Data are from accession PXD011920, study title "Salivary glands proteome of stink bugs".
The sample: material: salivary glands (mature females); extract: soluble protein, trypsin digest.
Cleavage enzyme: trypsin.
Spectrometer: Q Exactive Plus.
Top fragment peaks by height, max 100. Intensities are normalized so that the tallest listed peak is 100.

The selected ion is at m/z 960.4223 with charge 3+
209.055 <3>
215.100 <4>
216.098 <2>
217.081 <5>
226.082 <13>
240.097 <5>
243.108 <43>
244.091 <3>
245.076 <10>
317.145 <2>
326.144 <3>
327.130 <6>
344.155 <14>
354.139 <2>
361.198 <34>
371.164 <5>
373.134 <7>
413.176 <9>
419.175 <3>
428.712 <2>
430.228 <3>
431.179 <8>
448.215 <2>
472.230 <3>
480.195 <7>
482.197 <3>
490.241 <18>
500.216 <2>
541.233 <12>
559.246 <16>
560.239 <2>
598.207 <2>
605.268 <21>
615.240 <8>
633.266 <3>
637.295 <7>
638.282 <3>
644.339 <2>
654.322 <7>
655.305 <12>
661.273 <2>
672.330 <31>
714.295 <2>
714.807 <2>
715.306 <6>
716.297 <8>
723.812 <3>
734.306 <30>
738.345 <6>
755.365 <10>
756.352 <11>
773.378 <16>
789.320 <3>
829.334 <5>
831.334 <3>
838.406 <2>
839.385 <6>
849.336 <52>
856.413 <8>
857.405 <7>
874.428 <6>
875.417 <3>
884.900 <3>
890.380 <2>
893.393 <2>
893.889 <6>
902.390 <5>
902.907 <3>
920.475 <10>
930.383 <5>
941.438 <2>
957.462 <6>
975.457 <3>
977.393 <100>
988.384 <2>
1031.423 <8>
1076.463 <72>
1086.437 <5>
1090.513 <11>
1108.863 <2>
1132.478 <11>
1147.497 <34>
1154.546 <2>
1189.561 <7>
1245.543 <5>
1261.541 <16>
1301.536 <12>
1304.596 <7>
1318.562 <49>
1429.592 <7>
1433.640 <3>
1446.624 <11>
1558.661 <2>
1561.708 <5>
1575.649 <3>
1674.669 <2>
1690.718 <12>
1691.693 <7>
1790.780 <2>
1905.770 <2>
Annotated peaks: {"int SQ": 216.098, "int TD": 217.081, "b2-NH3": 226.082, "b2": 243.108, "int QD": 244.091, "int DE": 245.076, "int QTS": 317.145, "b3-H2O": 326.144, "b3-NH3": 327.130, "b3": 344.155, "y2": 361.198, "int QGNA": 371.164, "int DEQ": 373.134, "b4-H2O": 413.176, "int TTTD": 419.175, "int TSQL": 430.228, "int TDVD": 431.179, "y3-H2O": 472.230, "y7-H2O++": 480.195, "y3": 490.241, "b5-H2O": 541.233, "b5": 559.246, "y4": 605.268, "a6": 644.339, "b6-H2O": 654.322, "b6-NH3": 655.305, "b6": 672.330, "y12-H2O++": 714.807, "y12-NH3++": 715.306, "y5-H2O": 716.297, "y12++": 723.812, "y5": 734.306, "b7-H2O": 755.365, "b7-NH3": 756.352, "b7": 773.378, "y6-H2O": 831.334, "y6": 849.336, "b8-H2O": 856.413, "b8-NH3": 857.405, "b8": 874.428, "b9-H2O": 957.462, "y7": 977.393, "y8": 1076.463, "y9": 1147.497, "b11": 1189.561, "y10": 1261.541, "y11-NH3": 1301.536, "b12": 1304.596, "y11": 1318.562, "y12-NH3": 1429.592, "b13": 1433.640, "y12": 1446.624, "b14": 1561.708, "y13": 1575.649}
Match: NQTSQLTTTDVDEQGNAVQDEDEWR
How sure: firm
Runners-up: none in contention
Modified residues: none; Calculated mass: 2878.2489 Da; Precursor error: -1.3 ppm; Share of listed intensity explained: 80%; Bonds covered: 19 of 24; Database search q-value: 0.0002